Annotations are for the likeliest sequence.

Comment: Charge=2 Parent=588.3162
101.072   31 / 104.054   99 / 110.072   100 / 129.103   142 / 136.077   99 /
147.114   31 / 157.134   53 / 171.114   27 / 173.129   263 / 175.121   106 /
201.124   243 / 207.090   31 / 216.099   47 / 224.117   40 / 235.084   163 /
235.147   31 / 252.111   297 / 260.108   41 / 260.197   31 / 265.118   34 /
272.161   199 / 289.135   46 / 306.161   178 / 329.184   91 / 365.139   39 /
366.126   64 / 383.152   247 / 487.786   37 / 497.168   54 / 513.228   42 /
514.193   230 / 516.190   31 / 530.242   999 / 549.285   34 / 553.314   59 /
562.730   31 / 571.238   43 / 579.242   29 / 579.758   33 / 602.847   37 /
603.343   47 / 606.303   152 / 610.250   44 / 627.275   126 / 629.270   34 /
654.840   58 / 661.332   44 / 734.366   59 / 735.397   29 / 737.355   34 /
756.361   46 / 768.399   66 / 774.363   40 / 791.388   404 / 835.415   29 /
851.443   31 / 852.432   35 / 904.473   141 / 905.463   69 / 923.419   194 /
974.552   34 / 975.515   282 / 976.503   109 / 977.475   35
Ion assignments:
| m/z | ion |
|---|---|
| 175.121 | y1 |
| 306.161 | y2 |
| 549.285 | y5 |
| 606.303 | y6 |
| 734.366 | y7 |
| 791.388 | y8 |
| 904.473 | y9 |
| 975.515 | y10 |
| 201.124 | b2 |
| 272.161 | b3 |
| 289.135 | y2-NH3 |
| 774.363 | y8-NH3 |
| 173.129 | a2 |
| 101.072 | immonium Q |
| 104.054 | immonium M |
Sequence: TVALGQGTAAMR
Estimated probability: 99%
Molecular formula: C48H86N16O16S
Precursor mass error: +4.3 ppm
Explained intensity: 35%
Bonds covered: 8 of 11
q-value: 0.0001
From protein: Type II and III secretion system protein family protein (C3Y92_04980, A0A4P6HZ31)
Neutral mass: 1174.618 Da
Order not fixed by the main ion series: T1-V2, T8-A10

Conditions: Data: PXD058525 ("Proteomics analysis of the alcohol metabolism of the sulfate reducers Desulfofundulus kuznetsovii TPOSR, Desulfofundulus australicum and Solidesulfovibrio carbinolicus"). Experimental condition: material: cells; genotype: wild type; treatment: electron donor: methanol; dose: 20 mM; medium: sulfate basal medium with cobalt and vitamin B12; time: mid-exponential phase. The digestion used trypsin. MS2 spectra: HCD, acquired on Orbitrap Exploris 480.